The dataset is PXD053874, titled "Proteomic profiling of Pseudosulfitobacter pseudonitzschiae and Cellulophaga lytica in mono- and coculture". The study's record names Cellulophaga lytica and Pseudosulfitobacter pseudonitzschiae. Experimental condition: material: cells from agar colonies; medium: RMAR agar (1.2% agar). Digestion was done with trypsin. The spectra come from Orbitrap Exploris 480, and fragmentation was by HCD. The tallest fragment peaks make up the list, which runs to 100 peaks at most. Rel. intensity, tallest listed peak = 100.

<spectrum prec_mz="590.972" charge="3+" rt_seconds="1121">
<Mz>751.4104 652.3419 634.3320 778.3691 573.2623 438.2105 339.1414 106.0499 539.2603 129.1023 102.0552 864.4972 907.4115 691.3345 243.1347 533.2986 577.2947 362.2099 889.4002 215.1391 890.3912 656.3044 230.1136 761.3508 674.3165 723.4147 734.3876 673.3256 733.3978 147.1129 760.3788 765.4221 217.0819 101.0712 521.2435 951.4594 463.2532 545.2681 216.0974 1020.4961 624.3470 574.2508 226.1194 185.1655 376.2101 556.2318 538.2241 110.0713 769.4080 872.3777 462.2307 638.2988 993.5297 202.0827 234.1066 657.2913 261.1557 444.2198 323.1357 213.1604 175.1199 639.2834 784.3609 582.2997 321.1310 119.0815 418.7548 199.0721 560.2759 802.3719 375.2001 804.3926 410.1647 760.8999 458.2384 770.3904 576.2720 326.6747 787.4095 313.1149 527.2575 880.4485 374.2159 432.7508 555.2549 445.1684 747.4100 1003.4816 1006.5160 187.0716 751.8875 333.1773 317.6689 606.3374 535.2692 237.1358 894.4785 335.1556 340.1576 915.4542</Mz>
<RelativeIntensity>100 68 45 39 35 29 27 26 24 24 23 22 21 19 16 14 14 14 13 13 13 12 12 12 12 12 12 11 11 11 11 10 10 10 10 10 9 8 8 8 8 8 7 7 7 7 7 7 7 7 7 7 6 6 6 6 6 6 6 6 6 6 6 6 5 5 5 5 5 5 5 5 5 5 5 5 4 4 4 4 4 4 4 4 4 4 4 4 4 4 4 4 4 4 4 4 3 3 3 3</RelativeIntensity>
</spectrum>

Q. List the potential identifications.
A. SNHVTLVLESNNKTQS
Estimated confidence: 99%

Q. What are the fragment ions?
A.
* 101.0712 = immonium Q
* 102.0552 = immonium E
* 106.0499 = y1
* 110.0713 = immonium H
* 185.1655 = internal LV-CO
* 202.0827 = b2
* 213.1604 = internal LV
* 215.1391 = internal TL
* 216.0974 = y2-H2O
* 217.0819 = y2-NH3
* 230.1136 = internal TQ
* 234.1066 = y2
* 237.1358 = internal HV
* 243.1347 = internal LE
* 317.6689 = b6-H2O^2
* 321.1310 = b3-H2O
* 326.6747 = b6^2
* 335.1556 = y3
* 339.1414 = b3
* 376.2101 = b7^2
* 432.7508 = b8^2
* 438.2105 = b4
* 444.2198 = internal SNNK
* 445.1684 = internal ESNN
* 458.2384 = internal NNKT
* 463.2532 = y4
* 521.2435 = b5-H2O
* 539.2603 = b5
* 577.2947 = y5
* 624.3470 = a6
* 634.3320 = b6-H2O
* 652.3419 = b6
* 673.3256 = y6-H2O
* 674.3165 = y6-NH3
* 691.3345 = y6
* 723.4147 = a7
* 733.3978 = b7-H2O
* 734.3876 = b7-NH3
* 751.4104 = b7
* 761.3508 = y7-NH3
* 769.4080 = b14^2
* 778.3691 = y7
* 864.4972 = b8
* 889.4002 = y8-H2O
* 890.3912 = y8-NH3
* 907.4115 = y8
* 993.5297 = b9
* 1020.4961 = y9

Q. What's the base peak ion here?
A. Peak m/z 751.4104 -> b7: the first 7 residues (SNHVTLV), charge 1+.

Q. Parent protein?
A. Large ribosomal subunit protein uL22 (rplV, F0REZ7, Cellulophaga lytica), residues 120 to 135.

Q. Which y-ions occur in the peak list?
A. y1, y2, y3, y4, y5, y6, y7, y8 and y9.

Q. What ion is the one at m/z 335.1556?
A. The identity of the m/z 335.1556 peak is y3: the last 3 residues (TQS), charge 1+.